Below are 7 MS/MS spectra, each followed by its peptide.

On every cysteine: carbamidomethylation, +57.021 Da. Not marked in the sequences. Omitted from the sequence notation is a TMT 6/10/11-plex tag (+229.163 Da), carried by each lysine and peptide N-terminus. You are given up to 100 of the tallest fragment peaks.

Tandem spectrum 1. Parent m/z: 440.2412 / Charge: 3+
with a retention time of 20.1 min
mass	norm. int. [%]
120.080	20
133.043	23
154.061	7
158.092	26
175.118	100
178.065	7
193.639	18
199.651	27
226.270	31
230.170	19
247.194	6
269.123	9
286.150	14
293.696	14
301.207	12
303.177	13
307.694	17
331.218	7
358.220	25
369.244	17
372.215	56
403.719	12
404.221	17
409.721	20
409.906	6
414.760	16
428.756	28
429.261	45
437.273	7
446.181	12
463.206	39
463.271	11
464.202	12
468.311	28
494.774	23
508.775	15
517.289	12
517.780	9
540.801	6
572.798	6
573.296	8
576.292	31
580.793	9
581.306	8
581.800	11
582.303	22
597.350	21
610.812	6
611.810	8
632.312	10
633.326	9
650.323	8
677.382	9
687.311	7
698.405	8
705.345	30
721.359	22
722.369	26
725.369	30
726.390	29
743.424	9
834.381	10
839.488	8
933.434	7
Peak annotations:
* 133.04 = imm(C(cam))
* 158.09 = y1-17
* 175.12 = y1
* 193.64 = b1^2
* 230.17 = tag ion
* 286.15 = y2-17
* 303.18 = y2
* 307.69 = b3^2
* 372.22 = b4^2
* 428.76 = b5^2
* 446.18 = y3-17
* 463.21 = y3
* 468.31 = b2-17
* 508.78 = b6^2
* 572.80 = b7^2
* 573.30 = b7^2 13C
* 576.29 = y4
* 597.35 = b3-17
* 687.31 = y5-18
* 705.35 = y5
* 726.39 = b4-17
* 743.42 = b4
* 834.38 = y6
* 839.49 = b5-17
* 933.43 = y7
Proposed peptide: RVEELCQR
Certainty: near certain, 99%
Intensity explained: 50% | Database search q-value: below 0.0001 | Observed mass: 1317.702 Da

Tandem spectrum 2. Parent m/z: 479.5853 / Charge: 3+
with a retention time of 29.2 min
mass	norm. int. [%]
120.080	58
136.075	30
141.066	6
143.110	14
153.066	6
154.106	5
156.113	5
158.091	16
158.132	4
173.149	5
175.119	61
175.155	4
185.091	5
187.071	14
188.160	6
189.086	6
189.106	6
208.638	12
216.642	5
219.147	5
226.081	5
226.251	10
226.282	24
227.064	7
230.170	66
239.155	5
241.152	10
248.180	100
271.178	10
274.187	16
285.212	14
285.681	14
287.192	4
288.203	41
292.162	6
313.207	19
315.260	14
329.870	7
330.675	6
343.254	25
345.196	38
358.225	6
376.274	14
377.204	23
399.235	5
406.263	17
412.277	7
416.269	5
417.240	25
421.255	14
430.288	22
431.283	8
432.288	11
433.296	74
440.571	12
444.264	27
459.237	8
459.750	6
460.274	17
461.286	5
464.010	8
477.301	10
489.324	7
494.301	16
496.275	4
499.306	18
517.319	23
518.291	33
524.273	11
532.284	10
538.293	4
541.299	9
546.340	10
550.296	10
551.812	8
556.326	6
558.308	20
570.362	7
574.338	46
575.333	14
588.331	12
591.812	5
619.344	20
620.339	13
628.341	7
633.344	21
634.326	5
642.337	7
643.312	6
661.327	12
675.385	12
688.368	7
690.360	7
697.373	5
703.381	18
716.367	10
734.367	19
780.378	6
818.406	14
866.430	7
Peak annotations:
* 158.09 = y1-17
* 175.12 = y1
* 230.17 = tag ion
* 271.18 = y2-17
* 288.20 = y2
* 315.26 = a1
* 343.25 = b1
* 399.24 = y3-18
* 412.28 = b2-18
* 417.24 = y3
* 430.29 = b2
* 489.32 = a3
* 499.31 = b3-18
* 517.32 = b3
* 518.29 = y4
* 546.34 = a4
* 556.33 = b4-18
* 574.34 = b4
* 619.34 = y5
* 675.39 = a5
* 703.38 = b5
* 734.37 = y6
* 818.41 = b6
Proposed peptide: LSSGEDTTELR
Certainty: near certain, 99%
Intensity explained: 34% | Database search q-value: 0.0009 | Observed mass: 1435.734 Da

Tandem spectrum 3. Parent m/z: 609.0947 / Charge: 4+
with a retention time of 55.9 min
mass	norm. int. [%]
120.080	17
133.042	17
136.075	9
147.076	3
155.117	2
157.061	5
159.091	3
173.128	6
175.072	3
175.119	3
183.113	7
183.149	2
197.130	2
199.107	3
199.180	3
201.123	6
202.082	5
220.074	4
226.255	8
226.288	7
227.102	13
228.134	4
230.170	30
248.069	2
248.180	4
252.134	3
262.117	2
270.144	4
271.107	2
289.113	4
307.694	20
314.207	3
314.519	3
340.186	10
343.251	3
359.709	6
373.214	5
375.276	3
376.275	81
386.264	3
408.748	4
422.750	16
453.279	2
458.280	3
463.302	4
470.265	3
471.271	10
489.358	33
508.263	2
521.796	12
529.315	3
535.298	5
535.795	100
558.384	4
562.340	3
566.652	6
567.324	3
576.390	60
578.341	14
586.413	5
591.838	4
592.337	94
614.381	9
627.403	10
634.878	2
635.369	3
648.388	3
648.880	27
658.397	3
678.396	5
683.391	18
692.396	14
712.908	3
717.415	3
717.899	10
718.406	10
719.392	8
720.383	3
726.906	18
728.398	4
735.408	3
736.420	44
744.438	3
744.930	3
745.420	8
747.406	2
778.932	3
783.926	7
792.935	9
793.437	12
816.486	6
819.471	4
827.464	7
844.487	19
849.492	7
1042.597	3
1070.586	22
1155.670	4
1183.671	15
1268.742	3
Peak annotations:
* 133.04 = imm(C(cam))
* 147.08 = internal SS-28
* 157.06 = internal SS-18
* 173.13 = internal LS-28
* 175.07 = internal SS
* 183.11 = internal LS-18
* 197.13 = internal VP
* 199.11 = internal PE-28
* 201.12 = internal LS
* 202.08 = internal SN
* 220.07 = internal CS-28
* 227.10 = internal PE
* 228.13 = internal NL
* 230.17 = tag ion
* 248.07 = internal CS
* 289.11 = internal SSN
* 307.69 = b3^2
* 314.21 = internal LLS
* 340.19 = internal PEL
* 359.71 = y4-18^2
* 373.21 = b4^2
* 376.28 = y1
* 422.75 = b5^2
* 471.27 = b6^2
* 489.36 = y2
* 535.80 = b7^2
* 558.38 = y3-18
* 576.39 = y3
* 592.34 = b8^2
* 614.38 = b3
* 648.88 = b9^2
* 683.39 = b10-18^2
* 692.40 = b10^2
* 718.41 = y4-18
* 719.39 = y4-17
* 726.91 = b11-18^2
* 728.40 = b4-17
* 736.42 = y4
* 745.42 = b4
* 783.93 = b12-18^2
* 792.94 = b12^2
* 793.44 = b12^2 13C
* 827.46 = b5-17
* 844.49 = b5
* 1070.59 = b7
* 1155.67 = a8
* 1183.67 = b8
Proposed peptide: RIDMVPELLSSNLCSLK
Certainty: near certain, 99%
Intensity explained: 78% | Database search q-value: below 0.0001 | Observed mass: 2432.350 Da

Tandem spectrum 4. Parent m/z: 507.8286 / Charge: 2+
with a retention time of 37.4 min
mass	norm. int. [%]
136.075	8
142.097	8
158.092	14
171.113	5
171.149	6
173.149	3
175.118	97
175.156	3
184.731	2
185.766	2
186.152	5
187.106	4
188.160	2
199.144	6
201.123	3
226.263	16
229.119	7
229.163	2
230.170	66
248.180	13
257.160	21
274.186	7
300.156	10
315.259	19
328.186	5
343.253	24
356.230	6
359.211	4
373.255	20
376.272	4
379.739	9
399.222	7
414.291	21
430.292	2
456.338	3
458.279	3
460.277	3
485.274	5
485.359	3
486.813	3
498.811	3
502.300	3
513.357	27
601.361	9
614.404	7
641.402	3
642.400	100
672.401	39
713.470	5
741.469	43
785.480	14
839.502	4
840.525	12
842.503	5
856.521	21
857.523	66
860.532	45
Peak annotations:
* 158.09 = y1-17
* 171.11 = internal AV
* 171.15 = internal VV-28
* 175.12 = y1
* 199.14 = internal VV
* 201.12 = internal VE-28
* 229.12 = internal VE
* 230.17 = tag ion
* 257.16 = y2-17
* 274.19 = y2
* 300.16 = internal AVE
* 315.26 = a1
* 328.19 = internal VEV
* 343.25 = b1
* 356.23 = y3-17
* 373.26 = y3
* 399.22 = internal AVEV
* 414.29 = b2
* 485.27 = y4-17
* 485.36 = a3
* 502.30 = y4
* 513.36 = b3
* 601.36 = y5
* 614.40 = a4
* 642.40 = b4
* 672.40 = y6
* 713.47 = a5
* 741.47 = b5
Proposed peptide: IAVEVVR
Certainty: near certain, 99%
Intensity explained: 68% | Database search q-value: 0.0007 | Observed mass: 1013.643 Da

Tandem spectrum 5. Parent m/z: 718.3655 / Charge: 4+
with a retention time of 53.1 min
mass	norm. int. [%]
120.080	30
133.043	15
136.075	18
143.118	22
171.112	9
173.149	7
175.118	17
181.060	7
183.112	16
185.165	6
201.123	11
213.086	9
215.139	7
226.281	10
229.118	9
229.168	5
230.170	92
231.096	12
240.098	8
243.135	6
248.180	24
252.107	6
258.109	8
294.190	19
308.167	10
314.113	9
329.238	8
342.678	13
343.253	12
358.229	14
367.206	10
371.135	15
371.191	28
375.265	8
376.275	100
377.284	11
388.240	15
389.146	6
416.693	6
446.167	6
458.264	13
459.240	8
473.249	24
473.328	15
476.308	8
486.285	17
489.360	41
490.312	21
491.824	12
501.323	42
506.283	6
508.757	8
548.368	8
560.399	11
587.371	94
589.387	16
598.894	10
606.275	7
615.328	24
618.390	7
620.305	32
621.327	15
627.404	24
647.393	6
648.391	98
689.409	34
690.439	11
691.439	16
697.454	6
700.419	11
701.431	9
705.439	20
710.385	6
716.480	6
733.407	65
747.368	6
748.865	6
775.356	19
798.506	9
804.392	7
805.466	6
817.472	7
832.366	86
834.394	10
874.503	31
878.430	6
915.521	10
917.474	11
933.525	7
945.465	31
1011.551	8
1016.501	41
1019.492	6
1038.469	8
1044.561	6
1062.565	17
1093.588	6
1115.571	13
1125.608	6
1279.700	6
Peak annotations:
* 133.04 = imm(C(cam))
* 230.17 = tag ion
* 294.19 = y3^2
* 358.23 = b1
* 371.14 = internal EQM-18
* 371.19 = internal LEQ
* 376.28 = y1
* 389.15 = internal EQM
* 486.29 = b2
* 490.31 = y2
* 506.28 = y7^2
* 587.37 = y3
* 615.33 = b3
* 747.37 = a4
* 748.87 = y11-17^2
* 775.36 = b4
* 817.47 = y5
* 832.37 = b5
* 874.50 = y6
* 878.43 = y13^2
* 917.47 = a6
* 945.47 = b6
* 1011.55 = y7
* 1016.50 = b7
* 1115.57 = b8
* 1125.61 = y8
Proposed peptide: QQECGIAVLEQMENHGVMPNK
Certainty: near certain, 99%
Intensity explained: 41% | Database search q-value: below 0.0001 | Observed mass: 2869.433 Da

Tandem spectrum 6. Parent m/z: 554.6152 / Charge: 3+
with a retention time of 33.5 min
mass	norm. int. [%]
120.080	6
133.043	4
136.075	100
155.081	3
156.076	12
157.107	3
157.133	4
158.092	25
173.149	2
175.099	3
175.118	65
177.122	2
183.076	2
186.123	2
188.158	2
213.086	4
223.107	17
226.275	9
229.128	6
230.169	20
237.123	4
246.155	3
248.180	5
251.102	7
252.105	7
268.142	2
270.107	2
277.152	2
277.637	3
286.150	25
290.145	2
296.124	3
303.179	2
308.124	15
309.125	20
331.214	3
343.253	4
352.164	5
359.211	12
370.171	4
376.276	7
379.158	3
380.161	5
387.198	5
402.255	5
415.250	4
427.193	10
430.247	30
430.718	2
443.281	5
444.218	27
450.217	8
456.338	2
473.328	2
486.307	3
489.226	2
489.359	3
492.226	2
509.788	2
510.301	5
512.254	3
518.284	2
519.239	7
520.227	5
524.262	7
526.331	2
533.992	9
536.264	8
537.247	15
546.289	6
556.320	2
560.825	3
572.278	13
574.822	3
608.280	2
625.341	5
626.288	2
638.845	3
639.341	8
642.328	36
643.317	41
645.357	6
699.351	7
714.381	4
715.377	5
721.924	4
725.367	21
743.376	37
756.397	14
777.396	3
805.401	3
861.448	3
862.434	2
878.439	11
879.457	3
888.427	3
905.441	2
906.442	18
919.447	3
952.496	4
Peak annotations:
* 136.08 = imm(Y)
* 155.08 = internal GP
* 157.11 = y1-18
* 158.09 = y1-17
* 175.12 = y1
* 213.09 = internal PD
* 230.17 = tag ion
* 270.11 = internal GPD
* 277.15 = internal YL
* 277.64 = y5-18^2
* 290.15 = y2
* 331.21 = a1
* 359.21 = b1
* 370.17 = y3-17
* 387.20 = y3
* 402.26 = a2
* 427.19 = y4-17
* 430.25 = b2
* 444.22 = y4
* 572.28 = y5
* 608.28 = y11-17^2
* 626.29 = y6-17
* 642.33 = b4
* 643.32 = y6
* 715.38 = a5
* 725.37 = b5-18
* 743.38 = b5
* 756.40 = y7
* 878.44 = a6
* 888.43 = b6-18
* 906.44 = b6
Proposed peptide: EAPDTYLAQGPDR
Certainty: near certain, 99%
Intensity explained: 60% | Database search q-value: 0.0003 | Observed mass: 1660.824 Da

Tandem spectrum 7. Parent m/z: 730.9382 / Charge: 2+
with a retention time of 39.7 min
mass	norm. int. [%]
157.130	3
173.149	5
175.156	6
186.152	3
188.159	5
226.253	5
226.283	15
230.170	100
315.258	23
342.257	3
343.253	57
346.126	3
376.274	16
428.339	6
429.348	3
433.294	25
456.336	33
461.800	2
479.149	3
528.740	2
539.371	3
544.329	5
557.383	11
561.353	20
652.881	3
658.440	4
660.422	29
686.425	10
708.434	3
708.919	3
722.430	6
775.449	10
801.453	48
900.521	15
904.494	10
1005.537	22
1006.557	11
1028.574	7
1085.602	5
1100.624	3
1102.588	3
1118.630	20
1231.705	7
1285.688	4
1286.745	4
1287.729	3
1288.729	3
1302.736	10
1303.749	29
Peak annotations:
* 230.17 = tag ion
* 315.26 = a1
* 343.25 = b1
* 346.13 = internal TED
* 376.27 = y1
* 428.34 = a2
* 433.29 = y2
* 456.34 = b2
* 539.37 = b3-18
* 544.33 = y3-17
* 557.38 = b3
* 561.35 = y3
* 660.42 = y4
* 686.43 = b4
* 722.43 = precursor-17^2
* 775.45 = y5
* 801.45 = b5
* 900.52 = b6
* 904.49 = y6
* 1005.54 = y7
* 1028.57 = b7
* 1085.60 = b8
* 1118.63 = y8
Proposed peptide: LITEDVQGK
Certainty: near certain, 99%
Intensity explained: 77% | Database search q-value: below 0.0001 | Observed mass: 1459.862 Da

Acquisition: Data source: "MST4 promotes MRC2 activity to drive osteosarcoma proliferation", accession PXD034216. Taxonomy: Homo sapiens. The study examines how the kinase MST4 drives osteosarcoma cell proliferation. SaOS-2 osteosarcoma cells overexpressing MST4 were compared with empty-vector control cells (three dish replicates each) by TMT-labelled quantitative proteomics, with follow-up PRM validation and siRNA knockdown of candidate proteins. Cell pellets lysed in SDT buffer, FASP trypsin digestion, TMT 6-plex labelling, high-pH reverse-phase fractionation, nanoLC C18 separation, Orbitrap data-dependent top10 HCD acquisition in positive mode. Recorded for this sample: strain: SaOS-2; material: osteosarcoma cells; tmt mix: MST4 overexpression and empty vector control, three replicates each. Digested with trypsin. Instrument: Orbitrap Fusion (fragmentation by HCD).